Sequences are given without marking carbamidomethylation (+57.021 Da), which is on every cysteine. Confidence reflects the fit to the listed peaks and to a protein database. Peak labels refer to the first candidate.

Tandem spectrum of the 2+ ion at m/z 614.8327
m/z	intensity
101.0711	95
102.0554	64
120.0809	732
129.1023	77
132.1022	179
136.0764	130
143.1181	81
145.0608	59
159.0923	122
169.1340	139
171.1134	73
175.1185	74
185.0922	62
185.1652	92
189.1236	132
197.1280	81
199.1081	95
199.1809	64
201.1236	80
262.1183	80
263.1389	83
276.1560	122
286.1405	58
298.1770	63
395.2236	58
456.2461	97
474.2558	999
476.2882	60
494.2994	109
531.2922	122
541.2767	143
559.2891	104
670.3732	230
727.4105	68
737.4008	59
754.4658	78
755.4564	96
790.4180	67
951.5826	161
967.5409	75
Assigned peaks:
* 132.1022 = y1 +L
* 189.1236 = y2 +G
* 276.1560 = y3 +S
* 474.2558 = y5 +PT
* 670.3732 = y7 +PV
* 967.5409 = y10 +PSL
* 262.1183 = b3 +GGF
* 559.2891 = b6 +PSL
* 171.1134 = y2-H2O
* 456.2461 = y5-H2O
* 541.2767 = b6-H2O
* 737.4008 = b8-H2O
* 531.2922 = a6
* 145.0608 = internal-SG
* 169.1340 = internal-PV-CO
* 185.0922 = internal-PS
* 197.1280 = internal-PV
* 199.1081 = internal-PT
* 201.1236 = internal-SL
* 286.1405 = internal-PTS
* 298.1770 = internal-PSL
* 494.2994 = internal-PSLPV
* 120.0809 = Imm-F
Call: GGFPSLPVPTSGL (99%)
Error: +0.7 ppm | Intensity explained: 73% | Measured neutral mass: 1227.651 Da | Residues the ladder does not order: G1-F3, P4-L6, P7-V8, P9-T10

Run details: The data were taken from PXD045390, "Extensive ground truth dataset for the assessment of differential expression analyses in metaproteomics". Digestion protease: trypsin. Instrument used: Orbitrap Exploris 480. Fragmentation used: HCD.